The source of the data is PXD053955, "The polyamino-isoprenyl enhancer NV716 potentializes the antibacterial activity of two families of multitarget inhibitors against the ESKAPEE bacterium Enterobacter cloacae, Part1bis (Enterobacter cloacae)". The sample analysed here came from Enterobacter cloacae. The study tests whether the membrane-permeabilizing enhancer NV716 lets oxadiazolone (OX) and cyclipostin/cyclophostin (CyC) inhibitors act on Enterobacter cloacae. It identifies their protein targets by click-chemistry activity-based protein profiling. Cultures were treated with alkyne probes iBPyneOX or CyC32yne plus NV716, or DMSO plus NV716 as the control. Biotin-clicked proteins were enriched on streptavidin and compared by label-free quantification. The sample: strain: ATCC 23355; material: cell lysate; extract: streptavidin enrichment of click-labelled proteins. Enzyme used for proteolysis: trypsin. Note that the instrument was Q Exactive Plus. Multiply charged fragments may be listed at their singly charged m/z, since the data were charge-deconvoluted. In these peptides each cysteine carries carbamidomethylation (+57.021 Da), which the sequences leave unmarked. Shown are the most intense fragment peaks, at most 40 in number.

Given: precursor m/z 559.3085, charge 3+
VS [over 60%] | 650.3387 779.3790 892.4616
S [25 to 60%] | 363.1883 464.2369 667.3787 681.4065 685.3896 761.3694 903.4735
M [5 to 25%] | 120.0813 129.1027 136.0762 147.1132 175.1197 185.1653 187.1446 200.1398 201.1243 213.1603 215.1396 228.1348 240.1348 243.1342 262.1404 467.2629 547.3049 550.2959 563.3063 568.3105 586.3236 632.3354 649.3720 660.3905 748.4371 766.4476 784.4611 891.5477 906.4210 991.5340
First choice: EKNLTVVLESVTTDK [secure]
Molecular formula: C72H126N18O27
Theoretical neutral mass: 1674.9040 Da
Precursor mass error: -0.2 ppm
Intensity explained: 78%
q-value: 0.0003
Residues the ladder does not order: E1-T5
Ions assigned: 129.1027 is y1-H2O | 147.1132 is y1 | 185.1653 is int VL-CO | 187.1446 is int LT-CO | 200.1398 is int NL-CO | 201.1243 is int TV | 213.1603 is int VL | 215.1396 is int LT | 228.1348 is int NL | 240.1348 is b2-H2O | 243.1342 is int LE | 262.1404 is y2 | 363.1883 is y3 | 464.2369 is y4 | 467.2629 is b4-H2O | 563.3063 is y5 | 568.3105 is b5-H2O | 586.3236 is b5 | 650.3387 is y6 | 667.3787 is b6-H2O | 685.3896 is b6 | 761.3694 is y7-H2O | 766.4476 is b7-H2O | 779.3790 is y7 | 784.4611 is b7 | 892.4616 is y8 | 991.5340 is y9